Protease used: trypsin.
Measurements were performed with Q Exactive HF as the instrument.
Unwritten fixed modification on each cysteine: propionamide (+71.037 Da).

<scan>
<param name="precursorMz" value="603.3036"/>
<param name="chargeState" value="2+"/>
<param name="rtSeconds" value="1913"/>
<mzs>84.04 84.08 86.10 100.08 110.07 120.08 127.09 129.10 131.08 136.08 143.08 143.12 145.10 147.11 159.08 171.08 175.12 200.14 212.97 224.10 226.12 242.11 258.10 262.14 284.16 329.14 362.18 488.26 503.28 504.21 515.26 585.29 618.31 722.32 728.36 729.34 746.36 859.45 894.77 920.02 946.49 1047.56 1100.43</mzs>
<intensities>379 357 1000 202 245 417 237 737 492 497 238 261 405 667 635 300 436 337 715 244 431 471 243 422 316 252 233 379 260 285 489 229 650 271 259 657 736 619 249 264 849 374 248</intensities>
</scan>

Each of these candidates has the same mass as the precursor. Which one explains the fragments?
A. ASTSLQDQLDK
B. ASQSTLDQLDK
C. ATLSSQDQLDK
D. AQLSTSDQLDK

Which one? A, ASTSLQDQLDK. Count of matched b and y ions: 8 for A, 5 for B, 5 for C and 4 for D.

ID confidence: confident, 99%
What each peak is:
- 84.04: immonium Q-NH3
- 84.08: immonium K-NH3
- 86.10: immonium L/I
- 129.10: y1-H2O
- 131.08: a2
- 147.11: y1
- 159.08: b2
- 242.11: b3-H2O
- 262.14: y2
- 329.14: b4-H2O
- 503.28: y4
- 515.26: y9-H2O²⁺
- 618.31: y5
- 728.36: y6-H2O
- 729.34: y6-NH3
- 746.36: y6
- 859.45: y7
- 946.49: y8